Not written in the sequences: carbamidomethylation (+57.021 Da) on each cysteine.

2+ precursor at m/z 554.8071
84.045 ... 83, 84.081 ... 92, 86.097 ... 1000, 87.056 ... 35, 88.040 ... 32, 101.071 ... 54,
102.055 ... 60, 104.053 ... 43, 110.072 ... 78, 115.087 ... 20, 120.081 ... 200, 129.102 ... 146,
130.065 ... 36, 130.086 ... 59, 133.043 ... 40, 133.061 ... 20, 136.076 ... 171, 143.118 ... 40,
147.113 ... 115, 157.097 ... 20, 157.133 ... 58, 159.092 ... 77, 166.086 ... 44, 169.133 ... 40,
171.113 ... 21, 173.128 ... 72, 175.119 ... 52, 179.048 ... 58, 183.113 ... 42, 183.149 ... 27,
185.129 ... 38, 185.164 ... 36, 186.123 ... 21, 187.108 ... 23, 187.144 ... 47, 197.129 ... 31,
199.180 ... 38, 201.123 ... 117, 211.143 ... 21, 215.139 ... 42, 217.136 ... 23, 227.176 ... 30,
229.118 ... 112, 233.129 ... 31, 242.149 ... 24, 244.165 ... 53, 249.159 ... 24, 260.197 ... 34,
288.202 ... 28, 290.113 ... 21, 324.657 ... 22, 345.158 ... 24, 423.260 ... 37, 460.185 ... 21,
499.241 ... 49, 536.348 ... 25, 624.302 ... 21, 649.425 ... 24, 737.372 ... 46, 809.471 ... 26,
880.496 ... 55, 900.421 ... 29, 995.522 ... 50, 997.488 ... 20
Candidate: LDACLLYLK
Confidence: leaning, 70%
Other candidates: LDACILYLK (doubtful, 30%)
Mass alone cannot separate the I and L versions.
Neutral mass: 1107.600 Da
Ions assigned, taking the likeliest candidate: y1 = 147.113; y2 = 260.197; y3 = 423.260; y4 = 536.348; y5 = 649.425; y7 = 880.496; y8 = 995.522; b2 = 229.118; b4 = 460.185; y1-H2O = 129.102; y1-NH3 = 130.086; a2 = 201.123; LL-CO internal = 199.180; LL internal = 227.176; ACL internal = 345.158; imm K-NH3 = 84.081; imm L/I = 86.097; imm D = 88.040; imm C(cam) = 133.043; imm Y = 136.076

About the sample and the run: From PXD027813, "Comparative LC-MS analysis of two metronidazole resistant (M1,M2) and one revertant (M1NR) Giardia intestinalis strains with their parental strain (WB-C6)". The sample was sourced from Giardia lamblia ATCC 50803. Conditions of this sample: material: trophozoite cells; medium: TYI-S-33; strain: WB-C6; genotype: parental, metronidazole sensitive. Protease for the digest: trypsin. Spectra were recorded on Q Exactive Plus using HCD fragmentation.